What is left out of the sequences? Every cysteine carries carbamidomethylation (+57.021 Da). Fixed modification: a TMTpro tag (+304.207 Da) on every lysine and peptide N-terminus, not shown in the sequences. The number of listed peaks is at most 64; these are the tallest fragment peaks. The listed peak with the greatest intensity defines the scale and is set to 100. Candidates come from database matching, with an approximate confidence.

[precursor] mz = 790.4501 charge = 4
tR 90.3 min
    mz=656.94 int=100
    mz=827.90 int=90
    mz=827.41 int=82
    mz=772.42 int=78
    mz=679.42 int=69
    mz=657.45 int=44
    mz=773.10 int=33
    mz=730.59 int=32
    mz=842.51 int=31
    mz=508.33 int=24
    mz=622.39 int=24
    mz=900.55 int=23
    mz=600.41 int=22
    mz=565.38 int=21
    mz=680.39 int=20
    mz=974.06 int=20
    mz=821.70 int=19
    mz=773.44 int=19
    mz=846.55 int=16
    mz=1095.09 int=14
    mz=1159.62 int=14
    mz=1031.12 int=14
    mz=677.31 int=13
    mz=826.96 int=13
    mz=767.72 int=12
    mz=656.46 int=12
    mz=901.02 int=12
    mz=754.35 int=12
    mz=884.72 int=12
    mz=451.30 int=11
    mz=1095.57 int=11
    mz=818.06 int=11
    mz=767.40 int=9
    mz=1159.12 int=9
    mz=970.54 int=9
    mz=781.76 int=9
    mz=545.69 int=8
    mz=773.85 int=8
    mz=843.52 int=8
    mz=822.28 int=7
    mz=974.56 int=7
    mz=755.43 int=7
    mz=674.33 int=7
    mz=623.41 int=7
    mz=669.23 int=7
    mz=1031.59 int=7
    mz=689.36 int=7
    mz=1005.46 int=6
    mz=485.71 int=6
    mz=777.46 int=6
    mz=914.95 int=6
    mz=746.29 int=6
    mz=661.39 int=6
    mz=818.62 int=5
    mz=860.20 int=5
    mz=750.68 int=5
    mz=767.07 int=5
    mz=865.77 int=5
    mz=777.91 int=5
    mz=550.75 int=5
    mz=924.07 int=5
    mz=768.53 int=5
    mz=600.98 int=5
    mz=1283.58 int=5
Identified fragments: 656.94: b6++; 827.41: b10++; 679.42: y5; 842.51: y6; 508.33: y2; 622.39: y4; 900.55: b11++; 600.41: b5++; 565.38: y3; 974.06: b12++; 1095.09: b14++; 1159.62: b15++; 1031.12: b13++; 754.35: y11++; 451.30: y1; 818.06: b10-H2O++; 970.54: y7; 843.52: y6 M+1; 623.41: y4 M+1; 777.46: b9++; 914.95: y15-H2O++; 661.39: y5-H2O; 924.07: y15++
Putative IDs: {"KTYVVIPGSVFFNQQYGGGGK": "99%"}
Intensity explained: 47% | Bonds covered: 14 of 20 | Source protein: Putative lipoprotein (KY5_3625, A0A291QAZ0) | Organism: Streptomyces formicae | Observed mass: 3157.771 Da | Stretches of unproven order: K1-V5, P7-S9

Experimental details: Species: Streptomyces formicae. Recorded for this sample: material: whole-cell biomass; medium: SFM agar; time: 5 days growth. Protease used: trypsin. Fragmentation: CID; instrument: Orbitrap Eclipse. Fragment masses are of low resolution, good to about 0.5 m/z.